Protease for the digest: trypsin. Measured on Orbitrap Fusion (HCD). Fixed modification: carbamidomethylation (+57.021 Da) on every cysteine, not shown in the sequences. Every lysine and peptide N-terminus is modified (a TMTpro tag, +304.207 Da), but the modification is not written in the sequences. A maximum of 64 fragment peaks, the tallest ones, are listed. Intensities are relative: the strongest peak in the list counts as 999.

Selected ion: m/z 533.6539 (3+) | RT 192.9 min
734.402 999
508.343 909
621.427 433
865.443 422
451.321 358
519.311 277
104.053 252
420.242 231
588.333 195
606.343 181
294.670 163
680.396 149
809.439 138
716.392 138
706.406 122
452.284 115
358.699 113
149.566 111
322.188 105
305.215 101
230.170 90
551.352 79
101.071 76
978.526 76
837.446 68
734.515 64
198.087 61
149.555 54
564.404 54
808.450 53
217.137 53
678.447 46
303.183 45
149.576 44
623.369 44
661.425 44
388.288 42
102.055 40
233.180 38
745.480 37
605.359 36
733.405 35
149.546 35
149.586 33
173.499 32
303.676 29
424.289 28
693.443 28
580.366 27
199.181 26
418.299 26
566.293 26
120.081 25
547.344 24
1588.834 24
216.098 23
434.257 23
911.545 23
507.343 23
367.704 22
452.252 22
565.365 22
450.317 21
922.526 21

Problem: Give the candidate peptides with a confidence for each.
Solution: DVSQMLLGK, probability 99%

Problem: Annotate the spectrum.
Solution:
101.071	imm Q
104.053	imm M
198.087	internal-SQ-18
216.098	internal-SQ
305.215	tag ion
420.242	b1
451.321	y1
508.343	y2
519.311	b2
588.333	b3-18
606.343	b3
621.427	y3
706.406	a4
716.392	b4-18
734.402	b4
734.515	y4
837.446	a5
865.443	b5
978.526	b6

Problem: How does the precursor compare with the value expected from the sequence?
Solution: Referenced to the computed m/z of 533.6526, the error is +2.5 ppm.

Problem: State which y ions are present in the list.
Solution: y1, y2, y3 and y4.